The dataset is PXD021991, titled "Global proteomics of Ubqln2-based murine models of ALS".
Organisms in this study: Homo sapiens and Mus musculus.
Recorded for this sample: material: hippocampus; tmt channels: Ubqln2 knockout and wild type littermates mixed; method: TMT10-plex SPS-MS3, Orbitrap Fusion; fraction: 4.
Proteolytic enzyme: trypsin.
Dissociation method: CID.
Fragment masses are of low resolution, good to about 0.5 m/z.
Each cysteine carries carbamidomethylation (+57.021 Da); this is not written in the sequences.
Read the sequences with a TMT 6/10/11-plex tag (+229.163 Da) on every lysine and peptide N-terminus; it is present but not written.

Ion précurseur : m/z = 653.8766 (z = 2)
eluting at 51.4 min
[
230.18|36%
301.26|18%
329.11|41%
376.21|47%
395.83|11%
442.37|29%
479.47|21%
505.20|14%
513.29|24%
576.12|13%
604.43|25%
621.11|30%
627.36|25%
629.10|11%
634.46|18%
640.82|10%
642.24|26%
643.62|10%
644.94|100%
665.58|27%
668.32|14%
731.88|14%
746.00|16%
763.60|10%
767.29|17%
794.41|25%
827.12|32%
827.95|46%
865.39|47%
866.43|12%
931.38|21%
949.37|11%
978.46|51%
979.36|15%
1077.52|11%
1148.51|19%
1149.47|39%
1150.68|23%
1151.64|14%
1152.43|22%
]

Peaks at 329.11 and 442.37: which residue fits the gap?
Taking the difference yields 113.26, in agreement with leucine or isoleucine (L/I), residue mass 113.08.

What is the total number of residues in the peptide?
7 amino acid residues.

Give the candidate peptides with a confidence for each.
VLAECEK
Chance of being right: 0.99

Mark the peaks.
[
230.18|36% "none"
301.26|18% "a1"
329.11|41% "b1"
376.21|47% "y1"
395.83|11% "none"
442.37|29% "b2"
479.47|21% "none"
505.20|14% "y2"
513.29|24% "b3"
576.12|13% "none"
604.43|25% "none"
621.11|30% "none"
627.36|25% "none"
629.10|11% "none"
634.46|18% "none"
640.82|10% "none"
642.24|26% "b4"
643.62|10% "none"
644.94|100% "precursor-H2O 2+"
665.58|27% "none"
668.32|14% "none"
731.88|14% "none"
746.00|16% "none"
763.60|10% "none"
767.29|17% "none"
794.41|25% "y4"
827.12|32% "none"
827.95|46% "none"
865.39|47% "y5"
866.43|12% "y5 13C"
931.38|21% "b6"
949.37|11% "none"
978.46|51% "y6"
979.36|15% "y6 13C"
1077.52|11% "none"
1148.51|19% "none"
1149.47|39% "none"
1150.68|23% "none"
1151.64|14% "none"
1152.43|22% "none"
]

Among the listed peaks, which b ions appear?
b1, b2, b3, b4 and b6.

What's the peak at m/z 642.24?
m/z 642.24 corresponds to b4, i.e. the first 4 residues (VLAE), charge 1+.

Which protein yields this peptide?
Dystonin (Dst, Q91ZU6, Mus musculus), residues 3833 to 3839.

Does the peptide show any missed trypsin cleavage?
No site was missed.